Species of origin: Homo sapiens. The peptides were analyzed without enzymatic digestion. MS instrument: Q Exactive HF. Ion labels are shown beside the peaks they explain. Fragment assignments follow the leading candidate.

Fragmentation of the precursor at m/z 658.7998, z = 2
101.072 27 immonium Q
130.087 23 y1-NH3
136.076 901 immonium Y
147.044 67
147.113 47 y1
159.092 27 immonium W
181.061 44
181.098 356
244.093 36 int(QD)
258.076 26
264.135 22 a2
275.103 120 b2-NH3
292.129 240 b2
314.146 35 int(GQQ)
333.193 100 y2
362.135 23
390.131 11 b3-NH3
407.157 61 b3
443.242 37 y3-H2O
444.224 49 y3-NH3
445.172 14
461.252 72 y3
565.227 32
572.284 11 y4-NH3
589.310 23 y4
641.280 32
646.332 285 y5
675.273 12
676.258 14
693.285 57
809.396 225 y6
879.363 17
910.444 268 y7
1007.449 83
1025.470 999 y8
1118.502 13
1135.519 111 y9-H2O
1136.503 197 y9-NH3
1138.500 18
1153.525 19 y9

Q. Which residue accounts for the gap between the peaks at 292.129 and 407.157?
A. The gap amounts to 115.028; the matching residue is aspartate (D) at residue mass 115.027.

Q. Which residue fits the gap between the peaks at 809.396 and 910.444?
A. The gap is 101.048, which matches threonine (T), residue mass 101.048.

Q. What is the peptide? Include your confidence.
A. YQDTYGQQWK
Est. probability: 99%
Other contenders: none

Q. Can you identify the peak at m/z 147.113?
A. m/z 147.113 represents y1, namely the last residue (K), charge 1+.

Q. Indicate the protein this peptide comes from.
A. Heterogeneous nuclear ribonucleoprotein R (HNRNPR, O43390), residues 624 to 633.

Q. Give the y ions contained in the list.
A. y1, y2, y3, y4, y5, y6, y7, y8 and y9.

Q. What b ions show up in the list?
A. b2 and b3.